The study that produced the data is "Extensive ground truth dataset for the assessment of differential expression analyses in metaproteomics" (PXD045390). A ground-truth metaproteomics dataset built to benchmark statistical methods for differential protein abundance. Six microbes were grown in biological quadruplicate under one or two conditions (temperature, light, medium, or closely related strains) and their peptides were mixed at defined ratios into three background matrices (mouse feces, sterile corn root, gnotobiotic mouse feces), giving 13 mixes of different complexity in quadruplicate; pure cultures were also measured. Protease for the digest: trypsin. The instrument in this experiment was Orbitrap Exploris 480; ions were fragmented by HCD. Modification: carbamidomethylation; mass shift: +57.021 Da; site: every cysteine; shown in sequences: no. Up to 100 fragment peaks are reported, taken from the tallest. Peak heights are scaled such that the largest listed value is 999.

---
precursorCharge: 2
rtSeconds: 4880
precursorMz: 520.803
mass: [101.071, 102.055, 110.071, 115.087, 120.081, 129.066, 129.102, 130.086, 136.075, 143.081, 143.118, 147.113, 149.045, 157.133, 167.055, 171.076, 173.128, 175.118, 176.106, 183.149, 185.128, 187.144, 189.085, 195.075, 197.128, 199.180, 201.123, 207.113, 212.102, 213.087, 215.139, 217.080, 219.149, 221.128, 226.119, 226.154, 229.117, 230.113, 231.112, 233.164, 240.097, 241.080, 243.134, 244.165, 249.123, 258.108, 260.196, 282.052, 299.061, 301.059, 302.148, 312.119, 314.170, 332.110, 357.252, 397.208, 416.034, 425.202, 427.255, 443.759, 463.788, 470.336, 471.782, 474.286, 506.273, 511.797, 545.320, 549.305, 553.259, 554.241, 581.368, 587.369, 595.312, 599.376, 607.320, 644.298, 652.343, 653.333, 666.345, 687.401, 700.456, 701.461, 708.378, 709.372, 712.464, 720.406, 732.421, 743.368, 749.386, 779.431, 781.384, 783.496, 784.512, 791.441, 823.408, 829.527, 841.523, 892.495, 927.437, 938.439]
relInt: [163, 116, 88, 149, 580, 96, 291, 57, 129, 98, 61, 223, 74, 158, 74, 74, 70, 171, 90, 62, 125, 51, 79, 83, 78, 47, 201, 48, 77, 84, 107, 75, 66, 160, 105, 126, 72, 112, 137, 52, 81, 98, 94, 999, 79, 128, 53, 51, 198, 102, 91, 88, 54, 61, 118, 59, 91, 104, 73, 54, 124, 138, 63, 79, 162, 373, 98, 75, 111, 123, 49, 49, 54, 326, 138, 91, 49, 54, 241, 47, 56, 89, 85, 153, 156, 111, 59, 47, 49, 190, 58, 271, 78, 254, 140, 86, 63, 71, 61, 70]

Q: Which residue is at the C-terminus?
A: Lysine, i.e. K.

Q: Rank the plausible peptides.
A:
1. QEALELLPK | 99%

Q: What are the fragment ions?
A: [(101.071, "a1"), (102.055, "immonium E"), (129.102, "y1-H2O"), (130.086, "y1-NH3"), (147.113, "y1"), (226.154, "y2-H2O"), (230.113, "a2"), (240.097, "b2-H2O"), (241.080, "b2-NH3"), (244.165, "y2"), (258.108, "b2"), (312.119, "b3-NH3"), (314.170, "int. EAL"), (357.252, "y3"), (425.202, "b4-NH3"), (427.255, "int. ALEL"), (470.336, "y4"), (511.797, "prec-H2O^2+"), (553.259, "b5-H2O"), (554.241, "b5-NH3"), (581.368, "y5-H2O"), (599.376, "y5"), (666.345, "b6-H2O"), (712.464, "y6"), (779.431, "b7-H2O"), (783.496, "y7")]

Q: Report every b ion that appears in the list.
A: b2.

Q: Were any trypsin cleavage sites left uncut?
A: No missed cleavages.

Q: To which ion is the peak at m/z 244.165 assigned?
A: That peak, m/z 244.165, is y2: the last 2 residues (PK), charge 1+.